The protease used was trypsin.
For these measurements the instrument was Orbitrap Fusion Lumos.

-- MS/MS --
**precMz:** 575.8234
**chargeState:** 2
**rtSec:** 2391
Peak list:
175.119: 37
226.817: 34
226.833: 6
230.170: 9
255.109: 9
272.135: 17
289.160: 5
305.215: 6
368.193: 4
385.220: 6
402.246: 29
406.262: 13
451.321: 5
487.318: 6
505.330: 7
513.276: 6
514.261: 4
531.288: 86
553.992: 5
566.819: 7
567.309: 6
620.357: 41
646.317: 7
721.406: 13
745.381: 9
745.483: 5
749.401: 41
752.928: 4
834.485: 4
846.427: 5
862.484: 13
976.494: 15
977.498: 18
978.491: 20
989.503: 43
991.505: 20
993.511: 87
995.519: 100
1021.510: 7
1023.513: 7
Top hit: (+304.21)-TVDELNR
Confidence: 99%
Modifications: a TMTpro tag on the N-terminus
Formula: C42[13C]7H84N12[15N]2O17
Precursor error: +0.7 ppm
Intensity explained: 47%
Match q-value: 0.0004
Observed mass: 1149.632 Da
Stretches of unproven order: none
Peak annotations: y1 at 175.119, y2 at 289.160, y3 at 402.246, y4 at 531.288, y5 at 646.317, y6 at 745.381, b1 at 406.262, b2 at 505.330, b3 at 620.357, b4 at 749.401, b5 at 862.484, y2-NH3 at 272.135, y3-NH3 at 385.220, y4-H2O at 513.276, y4-NH3 at 514.261, b2-H2O at 487.318, a4 at 721.406, a5 at 834.485, parent-H2O^2 at 566.819, parent-NH3^2 at 567.309, tag ion at 305.215